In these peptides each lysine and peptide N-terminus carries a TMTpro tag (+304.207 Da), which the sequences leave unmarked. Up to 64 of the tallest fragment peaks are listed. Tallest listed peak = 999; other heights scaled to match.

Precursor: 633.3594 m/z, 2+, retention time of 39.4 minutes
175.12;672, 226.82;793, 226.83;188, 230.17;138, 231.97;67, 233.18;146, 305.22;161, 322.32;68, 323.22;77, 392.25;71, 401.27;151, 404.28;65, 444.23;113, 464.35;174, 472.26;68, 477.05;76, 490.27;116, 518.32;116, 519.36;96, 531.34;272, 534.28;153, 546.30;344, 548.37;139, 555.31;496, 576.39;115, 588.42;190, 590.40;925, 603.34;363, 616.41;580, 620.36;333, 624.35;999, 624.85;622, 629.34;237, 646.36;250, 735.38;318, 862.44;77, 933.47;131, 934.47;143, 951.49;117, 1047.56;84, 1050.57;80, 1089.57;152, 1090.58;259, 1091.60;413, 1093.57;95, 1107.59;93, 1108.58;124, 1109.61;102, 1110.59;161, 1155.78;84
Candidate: SIDDSLRR
Conf.: moderate
Lower-ranked matches: n/a
Peak labels: y1 175.12 | whole tag 305.22 | b1 392.25 | y4 531.34 | b7++ 546.30 | b3 620.36 | p-H2O++ 624.35 | p-NH3++ 624.85 | y5-NH3 629.34 | y5 646.36 | b4 735.38 | b7 1091.60

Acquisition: Proteolytic enzyme: trypsin. These spectra were measured on Orbitrap Fusion Lumos.